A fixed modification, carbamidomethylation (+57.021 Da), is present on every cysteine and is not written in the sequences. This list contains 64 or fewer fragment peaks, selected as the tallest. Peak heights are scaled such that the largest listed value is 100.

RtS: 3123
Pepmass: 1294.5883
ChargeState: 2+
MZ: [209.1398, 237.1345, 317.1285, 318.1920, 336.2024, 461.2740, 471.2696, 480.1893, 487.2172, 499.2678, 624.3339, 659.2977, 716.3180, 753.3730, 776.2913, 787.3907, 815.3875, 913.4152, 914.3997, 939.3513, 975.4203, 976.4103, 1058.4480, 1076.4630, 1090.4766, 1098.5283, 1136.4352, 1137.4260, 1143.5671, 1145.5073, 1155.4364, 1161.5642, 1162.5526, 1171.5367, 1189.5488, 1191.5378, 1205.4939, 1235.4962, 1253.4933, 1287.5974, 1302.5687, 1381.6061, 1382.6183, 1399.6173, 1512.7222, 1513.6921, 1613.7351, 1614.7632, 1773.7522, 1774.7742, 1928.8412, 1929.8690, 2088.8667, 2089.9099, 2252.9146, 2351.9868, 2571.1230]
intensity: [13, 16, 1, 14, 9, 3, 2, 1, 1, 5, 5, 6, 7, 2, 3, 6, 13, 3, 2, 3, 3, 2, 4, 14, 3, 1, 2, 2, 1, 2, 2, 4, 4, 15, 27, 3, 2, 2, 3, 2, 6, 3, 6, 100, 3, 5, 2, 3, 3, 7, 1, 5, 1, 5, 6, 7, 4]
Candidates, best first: {"HVVYCGVCTLPPEYCEYGGTVK": "98%"}
PTMs: only the fixed ones | Calculated mass: 2587.1546 Da | Share of listed intensity explained: 79% | Cleavages seen: 14 of 21 | Protein: Translation machinery-associated protein 22 (SMACR_00465, A0A8S9A0H2) | Location: 8-29 | Organism: Sordaria macrospora | Observed mass: 2587.162 Da | Stretches of unproven order: H1-V2, P12-Y14, G18-K22
Assigned peaks:
461.27  y5
624.33  y6
753.37  y7
913.42  y8
1302.57  y11
1399.62  y12
1613.74  y14
1929.87  y17
2089.91  y18
237.13  b2
336.20  b3
499.27  b4
659.30  b5
716.32  b6
815.39  b7
975.42  b8
1076.46  b9
1189.55  b10
1381.61  y12-H2O
318.19  b3-H2O
1058.45  b9-H2O
1171.54  b10-H2O
209.14  a2
471.27  a4
787.39  a7
317.13  internal CGV
480.19  internal VYCG
487.22  internal PPEY
776.29  internal PPEYCE
1382.62  y12-H2O isotope

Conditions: The origin of the sample is Sordaria macrospora. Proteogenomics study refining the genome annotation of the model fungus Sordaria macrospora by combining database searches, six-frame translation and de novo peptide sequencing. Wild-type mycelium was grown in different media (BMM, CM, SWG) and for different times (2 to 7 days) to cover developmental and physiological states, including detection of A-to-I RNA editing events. Sample conditions: strain: R19027 (wild type); genotype: wild type; genome: PRJNA391581; material: mycelium; time: 7 days; medium: BMM liquid medium; method: trypsin digestion, pH 8. The protease used was trypsin.